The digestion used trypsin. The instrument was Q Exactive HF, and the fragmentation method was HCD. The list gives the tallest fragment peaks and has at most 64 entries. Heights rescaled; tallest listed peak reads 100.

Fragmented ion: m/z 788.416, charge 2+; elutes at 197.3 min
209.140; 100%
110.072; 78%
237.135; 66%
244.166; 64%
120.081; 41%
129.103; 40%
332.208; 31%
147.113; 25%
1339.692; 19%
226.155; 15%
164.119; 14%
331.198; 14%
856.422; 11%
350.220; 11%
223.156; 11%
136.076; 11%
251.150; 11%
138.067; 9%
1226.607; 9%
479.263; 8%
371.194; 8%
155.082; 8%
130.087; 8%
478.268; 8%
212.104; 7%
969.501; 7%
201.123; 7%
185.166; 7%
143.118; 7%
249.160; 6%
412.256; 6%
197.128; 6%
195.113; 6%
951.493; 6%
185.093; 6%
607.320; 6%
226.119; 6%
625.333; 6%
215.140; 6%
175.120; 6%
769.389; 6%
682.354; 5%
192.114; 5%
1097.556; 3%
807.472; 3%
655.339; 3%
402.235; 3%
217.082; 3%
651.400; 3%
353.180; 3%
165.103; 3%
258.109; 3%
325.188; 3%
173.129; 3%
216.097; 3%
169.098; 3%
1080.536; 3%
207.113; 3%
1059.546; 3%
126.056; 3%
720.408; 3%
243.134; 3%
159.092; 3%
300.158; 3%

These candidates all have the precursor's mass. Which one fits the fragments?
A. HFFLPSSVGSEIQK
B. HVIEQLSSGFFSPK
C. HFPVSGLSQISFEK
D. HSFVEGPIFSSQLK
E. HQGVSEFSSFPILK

B. The b and y ion matches total 2 for A, 18 for B, 1 for C, 1 for D and 1 for E.

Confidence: 99%
Fragment ions:
| m/z | ion |
|---|---|
| 209.140 | a2+ |
| 110.072 | Imm-H |
| 237.135 | b2+ |
| 244.166 | y2+ |
| 120.081 | Imm-F |
| 129.103 | y1-H2O+ |
| 332.208 | b3-H2O+ |
| 147.113 | y1+ |
| 1339.692 | y12+ |
| 226.155 | y2-H2O+ |
| 331.198 | y3+ |
| 856.422 | y8+ |
| 350.220 | b3+ |
| 1226.607 | y11+ |
| 479.263 | b4+ |
| 371.194 | internal IEQ |
| 130.087 | y1-NH3+ |
| 478.268 | y4+ |
| 969.501 | y9+ |
| 201.123 | internal LS |
| 951.493 | b9+ |
| 185.093 | internal SP |
| 607.320 | b5+ |
| 625.333 | y5+ |
| 215.140 | internal IE-CO |
| 769.389 | y7+ |
| 682.354 | y6+ |
| 1097.556 | y10+ |
| 353.180 | internal IEQ-H2O |
| 258.109 | internal EQ |
| 173.129 | internal LS-CO |
| 720.408 | b6+ |
| 243.134 | internal IE |